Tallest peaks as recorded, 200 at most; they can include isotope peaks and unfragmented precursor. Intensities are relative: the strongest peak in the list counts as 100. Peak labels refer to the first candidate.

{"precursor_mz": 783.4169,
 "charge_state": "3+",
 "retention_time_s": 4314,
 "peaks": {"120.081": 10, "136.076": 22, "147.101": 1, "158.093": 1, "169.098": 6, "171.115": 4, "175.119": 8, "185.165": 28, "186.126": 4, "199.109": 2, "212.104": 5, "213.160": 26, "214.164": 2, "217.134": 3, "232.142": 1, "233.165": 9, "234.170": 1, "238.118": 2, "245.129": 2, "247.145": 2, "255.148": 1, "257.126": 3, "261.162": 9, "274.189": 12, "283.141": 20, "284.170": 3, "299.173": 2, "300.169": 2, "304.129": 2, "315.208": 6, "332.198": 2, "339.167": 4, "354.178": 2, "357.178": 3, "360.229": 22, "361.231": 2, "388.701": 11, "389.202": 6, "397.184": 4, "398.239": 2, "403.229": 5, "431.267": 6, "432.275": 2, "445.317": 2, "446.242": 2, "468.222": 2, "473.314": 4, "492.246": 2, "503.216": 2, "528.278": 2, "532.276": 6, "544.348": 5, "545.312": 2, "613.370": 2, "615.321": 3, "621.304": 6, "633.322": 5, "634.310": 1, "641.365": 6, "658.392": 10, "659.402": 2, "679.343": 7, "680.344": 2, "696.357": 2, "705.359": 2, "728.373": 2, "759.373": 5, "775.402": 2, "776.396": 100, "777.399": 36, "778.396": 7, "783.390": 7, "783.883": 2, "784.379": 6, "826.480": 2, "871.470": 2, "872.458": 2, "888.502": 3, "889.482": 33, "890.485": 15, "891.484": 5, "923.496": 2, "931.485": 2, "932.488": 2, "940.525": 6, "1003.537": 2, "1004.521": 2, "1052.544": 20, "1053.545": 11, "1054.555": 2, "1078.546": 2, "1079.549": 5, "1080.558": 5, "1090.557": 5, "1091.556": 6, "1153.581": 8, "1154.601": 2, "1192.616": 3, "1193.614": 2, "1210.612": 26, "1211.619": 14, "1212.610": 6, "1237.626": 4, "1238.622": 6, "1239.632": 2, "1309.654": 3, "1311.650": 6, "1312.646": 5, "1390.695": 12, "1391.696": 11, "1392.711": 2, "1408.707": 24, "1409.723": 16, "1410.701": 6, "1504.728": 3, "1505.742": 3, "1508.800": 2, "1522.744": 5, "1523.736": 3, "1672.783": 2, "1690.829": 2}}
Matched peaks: 776.40 is y6; 777.40 is y6 M+1; 889.48 is y7; 185.17 is a2; 213.16 is b2; 1210.61 is y10; 1408.71 is y12; 136.08 is immonium Y; 360.23 is b3; 283.14 is int(ANP); 1052.54 is y8; 890.49 is y7 M+1; 1211.62 is y10 M+1; 274.19 is y2; 1390.70 is y12-H2O; 388.70 is y6²⁺; 1053.55 is y8 M+1; 1391.70 is y12-H2O M+1; 120.08 is immonium F; 658.39 is b6; 261.16 is int(FI); 233.17 is int(FI-CO); 175.12 is y1; 1153.58 is y9; 778.40 is y6 M+2; 679.34 is y5; 940.53 is b9; 1311.65 is y11; 431.27 is int(VFIA); 169.10 is int(PA); 389.20 is y6²⁺ M+1; 532.28 is y4; 641.37 is b6-NH3; 212.10 is int(NP); 544.35 is b5; 759.37 is y6-NH3; 403.23 is y3; 633.32 is int(PTGTYL); 1522.74 is y13; 1312.65 is y11 M+1; 891.48 is y7 M+2; 473.31 is b4; 397.18 is int(NPAN); 171.12 is int(PT-CO); 1505.74 is y13-NH3; 357.18 is int(PTGT); 1523.74 is y13 M+1; 1504.73 is y13-H2O; 217.13 is int(PF-CO); 1192.62 is y10-H2O; 1193.61 is y10-H2O M+1; 361.23 is b3 M+1; 199.11 is int(PT); 445.32 is a4; 503.22 is int(PFEE); 1054.56 is y8 M+2; 680.34 is y5 M+1; 332.20 is int(FIA); 659.40 is b6 M+1; 247.15 is int(VF); 872.46 is y7-NH3; 696.36 is y12-NH3²⁺; 354.18 is int(ANPA); 1690.83 is y15; 245.13 is int(PF); 923.50 is b9-NH3; 446.24 is int(FIAN); 299.17 is int(IAN); 1392.71 is y12-H2O M+2; 432.28 is int(VFIA) M+1; 871.47 is y7-H2O; 214.16 is b2 M+1; 826.48 is b8; 158.09 is y1-NH3; 234.17 is int(FI-CO) M+1
Best candidate: IVFIANPANPTGTYLPFEEVR, probability 99%
PTMs: none | Molecular formula: C110H166N26O31 | Calculated monoisotopic mass: 2347.2212 Da | Precursor mass error: +3.2 ppm | Bond coverage: 18 of 20 | Protein match: Histidinol-phosphate aminotransferase (hisC, Q57AR7) | Taxon: Brucella abortus | Neutral mass: 2347.229 Da | Order taken from the database: I1-V2, P7-A8
Probably co-isolated: AGQAFSDLAELMVGR, charge 2, m/z 782.90; its peaks: 232.14 is y2; 257.13 is b3; 888.50 is y8; 1090.56 is y10; 1237.63 is y11

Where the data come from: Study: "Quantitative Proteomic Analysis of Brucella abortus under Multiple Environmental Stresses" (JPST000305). The sample material stems from Brucella abortus. Digested with trypsin. Spectra from Q Exactive.